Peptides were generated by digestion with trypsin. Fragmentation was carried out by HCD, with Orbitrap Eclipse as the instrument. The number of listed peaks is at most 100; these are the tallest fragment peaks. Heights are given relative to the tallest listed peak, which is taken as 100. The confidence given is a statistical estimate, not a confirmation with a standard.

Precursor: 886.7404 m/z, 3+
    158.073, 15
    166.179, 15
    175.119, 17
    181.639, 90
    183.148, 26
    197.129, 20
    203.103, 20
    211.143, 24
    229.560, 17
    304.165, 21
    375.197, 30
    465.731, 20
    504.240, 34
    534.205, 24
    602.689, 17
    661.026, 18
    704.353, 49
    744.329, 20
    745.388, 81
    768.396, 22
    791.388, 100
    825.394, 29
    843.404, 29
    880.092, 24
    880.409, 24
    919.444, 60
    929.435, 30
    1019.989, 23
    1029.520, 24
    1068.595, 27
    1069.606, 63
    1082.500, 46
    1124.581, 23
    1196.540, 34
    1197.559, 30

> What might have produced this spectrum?
TTEDSPLVTLEM(ox)ENYQSSIEAER - almost certain

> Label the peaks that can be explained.
y7 at 791.388, y8 at 919.444, y6 at 704.353, y9 at 1082.500, y4 at 504.240, y10 at 1196.540, y3 at 375.197, b8-H2O at 825.394, b8 at 843.404, int(PL-CO) at 183.148, int(PL) at 211.143, b5 at 534.205, y2 at 304.165, b2 at 203.103, b7 at 744.329, y1 at 175.119

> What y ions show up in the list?
y1, y2, y3, y4, y6, y7, y8, y9 and y10.